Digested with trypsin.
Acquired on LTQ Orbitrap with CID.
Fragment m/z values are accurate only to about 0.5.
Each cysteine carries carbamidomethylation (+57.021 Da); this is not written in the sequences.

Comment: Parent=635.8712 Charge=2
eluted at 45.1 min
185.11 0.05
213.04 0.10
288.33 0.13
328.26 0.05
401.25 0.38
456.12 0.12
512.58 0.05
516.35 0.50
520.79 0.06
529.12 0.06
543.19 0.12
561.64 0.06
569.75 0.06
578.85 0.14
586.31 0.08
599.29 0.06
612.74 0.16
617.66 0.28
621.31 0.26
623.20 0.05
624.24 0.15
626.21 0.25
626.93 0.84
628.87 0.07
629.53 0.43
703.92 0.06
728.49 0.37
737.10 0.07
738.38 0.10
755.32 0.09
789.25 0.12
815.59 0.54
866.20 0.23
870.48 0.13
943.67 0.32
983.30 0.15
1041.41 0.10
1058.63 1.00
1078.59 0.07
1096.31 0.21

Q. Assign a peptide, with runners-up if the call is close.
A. VLDQSVLDILR (confidence 99%)

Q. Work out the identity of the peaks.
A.
- 288.33: y2
- 401.25: y3
- 516.35: y4
- 629.53: y5
- 728.49: y6
- 815.59: y7
- 943.67: y8
- 1058.63: y9
- 586.31: y10²⁺
- 213.04: b2
- 328.26: b3
- 456.12: b4
- 543.19: b5
- 755.32: b7
- 870.48: b8
- 520.79: y9-H2O²⁺
- 624.24: b6-H2O
- 738.38: b7-NH3
- 1078.59: b10-H2O
- 185.11: a2
- 626.93: parent-H2O²⁺